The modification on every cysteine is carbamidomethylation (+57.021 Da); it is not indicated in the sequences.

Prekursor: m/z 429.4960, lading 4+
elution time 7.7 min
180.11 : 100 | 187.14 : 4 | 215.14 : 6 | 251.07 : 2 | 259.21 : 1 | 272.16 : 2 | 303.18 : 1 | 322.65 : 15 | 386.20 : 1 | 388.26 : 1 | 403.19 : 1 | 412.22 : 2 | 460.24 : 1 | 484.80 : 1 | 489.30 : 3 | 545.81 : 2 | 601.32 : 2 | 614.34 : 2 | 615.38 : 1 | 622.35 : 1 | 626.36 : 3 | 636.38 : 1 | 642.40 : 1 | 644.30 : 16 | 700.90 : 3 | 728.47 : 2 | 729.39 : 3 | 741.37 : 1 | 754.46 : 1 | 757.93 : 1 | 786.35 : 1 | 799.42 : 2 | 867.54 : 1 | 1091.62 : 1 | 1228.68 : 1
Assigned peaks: 259.21 -> c_2 | 388.26 -> c_3 | 484.80 -> c_8++ | 489.30 -> c_4 | 545.81 -> z_9++ | 601.32 -> z_5 | 614.34 -> z_10++ | 622.35 -> y_10++ | 626.36 -> c_5 | 636.38 -> c_10++ | 700.90 -> c_11++ | 729.39 -> z_12++ | 754.46 -> c_6 | 757.93 -> c_12++ | 867.54 -> c_7 | 1091.62 -> z_9+H | 1228.68 -> z_10+H
Proposed peptide: KIETHKLTFRENAK [fairly high]
Error: +1.3 ppm | Intensity explained: 14% | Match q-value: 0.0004 | Organism: Homo sapiens | Stretches of unproven order: K1-I2, A13-K14

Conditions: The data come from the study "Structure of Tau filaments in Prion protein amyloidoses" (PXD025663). Taxonomy: Homo sapiens. Sample details: material: frontal cortex; clinical group: Alzheimer disease; extract: sarkosyl-insoluble Tau fraction. Digestion: trypsin. These are EThcD spectra acquired on Orbitrap Fusion Lumos.